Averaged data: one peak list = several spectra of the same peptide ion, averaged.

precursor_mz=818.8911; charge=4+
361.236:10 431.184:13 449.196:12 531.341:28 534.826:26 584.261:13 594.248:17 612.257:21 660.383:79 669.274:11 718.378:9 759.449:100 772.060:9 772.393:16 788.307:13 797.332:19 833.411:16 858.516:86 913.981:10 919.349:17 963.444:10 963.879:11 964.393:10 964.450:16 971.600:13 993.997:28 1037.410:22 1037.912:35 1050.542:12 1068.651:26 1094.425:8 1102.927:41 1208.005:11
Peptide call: EGVYYGQC[+57.0215]SEIC[+57.0215]GTNHAFMPIVVEAVTLK (confident, 99%)
Mods: carbamidomethylation on C8 and carbamidomethylation on C12; Monoisotopic mass: 3271.5352 Da; Intensity explained: 88%; Bonds covered: 16 of 28; Order not shown by the fragments: E1-Y4, C8-E10, G13-A17, A25-V26, T27-K29
Assigned peaks:
361.236 10 y3
431.184 13 b4-H2O
449.196 12 b4
531.341 28 y5
534.826 26 y10++
584.261 13 a5
594.248 17 b5-H2O
612.257 21 b5
660.383 79 y6
669.274 11 b6
718.378 9 unassigned
759.449 100 y7
772.060 9 unassigned
772.393 16 unassigned
788.307 13 unassigned
797.332 19 b7
833.411 16 unassigned
858.516 86 y8
913.981 10 y17++
919.349 17 b16-H2O++
963.444 10 unassigned
963.879 11 b17++
964.393 10 b17++ isotope
964.450 16 unassigned
971.600 13 y9
993.997 28 y18++
1037.410 22 b18++
1037.912 35 b18++ isotope
1050.542 12 y19++
1068.651 26 y10
1094.425 8 b19-NH3++
1102.927 41 b19++
1208.005 11 b21++

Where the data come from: This sample is of Zea mays origin. Note that fragmentation was by CID.